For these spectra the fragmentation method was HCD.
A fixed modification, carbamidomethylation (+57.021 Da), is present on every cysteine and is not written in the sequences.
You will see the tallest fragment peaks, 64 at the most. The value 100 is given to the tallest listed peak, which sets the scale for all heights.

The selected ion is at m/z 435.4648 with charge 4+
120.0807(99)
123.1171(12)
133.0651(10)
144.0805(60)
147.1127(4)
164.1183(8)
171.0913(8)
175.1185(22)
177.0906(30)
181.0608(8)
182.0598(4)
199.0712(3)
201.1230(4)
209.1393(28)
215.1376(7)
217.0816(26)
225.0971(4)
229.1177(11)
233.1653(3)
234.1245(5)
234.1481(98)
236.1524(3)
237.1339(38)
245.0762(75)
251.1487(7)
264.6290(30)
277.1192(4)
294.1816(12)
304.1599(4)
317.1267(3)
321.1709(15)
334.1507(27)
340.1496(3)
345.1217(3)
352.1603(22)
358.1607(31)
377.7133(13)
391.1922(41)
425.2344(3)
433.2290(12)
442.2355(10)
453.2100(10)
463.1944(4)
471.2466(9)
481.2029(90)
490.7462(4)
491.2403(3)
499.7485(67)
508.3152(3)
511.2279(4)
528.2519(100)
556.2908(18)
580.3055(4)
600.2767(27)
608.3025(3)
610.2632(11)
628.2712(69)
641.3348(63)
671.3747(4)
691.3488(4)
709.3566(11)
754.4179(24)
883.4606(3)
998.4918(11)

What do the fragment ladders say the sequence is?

The 4+ precursor at m/z 435.4648 corresponds to a neutral mass of 1737.830 Da.

The y ladder begins at 19.018 (water plus a proton) and is read from the C-terminus:
y1 175.1185: +156.1007 = R
y2 304.1599: +129.0414 = E
y3 391.1922: +87.0323 = S
y4 528.2519: +137.0597 = H
y5 641.3348: +113.0829 = L/I
y6 754.4179: +113.0831 = L/I
y7 883.4606: +129.0427 = E
y8 998.4918: +115.0312 = D
From the end of the y ladder to the whole peptide (MH+): 740.35 = residues not identified by this step

b-ion ladder, read starting at the N-terminus, from a single proton (1.007):
b2 237.1339: +236.1266 = a gap that may be H + V (this step gives no order)
b3 352.1603: +115.0264 = D
b4 481.2029: +129.0426 = E
b5 628.2712: +147.0683 = F

From b 628.2712, y 998.4918 and the neutral mass: 113.08 = L/I

These singly charged ions give only part of the sequence: [236.1266 Da]DEFLDELLHSER. Each L may be isoleucine.

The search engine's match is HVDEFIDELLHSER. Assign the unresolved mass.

236.1266 Da is HV, whose residues add up to 236.127.
Calculated mass 1737.832 Da; observed 1737.830 Da.

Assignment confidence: 0.99
Peak annotations: 528.25 (y4) | 120.08 (imm F) | 481.20 (b4) | 245.08 (DE internal) | 628.27 (b5) | 499.75 (y8(2+)) | 641.33 (y5) | 391.19 (y3) | 237.13 (b2) | 358.16 (IDE internal) | 264.63 (y4(2+)) | 209.14 (a2) | 334.15 (b3-H2O) | 600.28 (a5) | 217.08 (SE internal) | 754.42 (y6) | 175.12 (y1) | 352.16 (b3) | 556.29 (y9(2+)) | 321.17 (y5(2+)) | 377.71 (y6(2+)) | 433.23 (y7-H2O(2+)) | 229.12 (ID internal) | 610.26 (b5-H2O) | 998.49 (y8) | 442.24 (y7(2+)) | 453.21 (a4) | 471.25 (IDEL internal) | 251.15 (LH internal) | 511.23 (y4-NH3) | 225.10 (HS internal) | 490.75 (y8-H2O(2+)) | 463.19 (b4-H2O) | 304.16 (y2) | 277.12 (EF internal) | 201.12 (ID-CO internal) | 883.46 (y7) | 199.07 (SE-H2O internal) | 340.15 (IDE-H2O internal)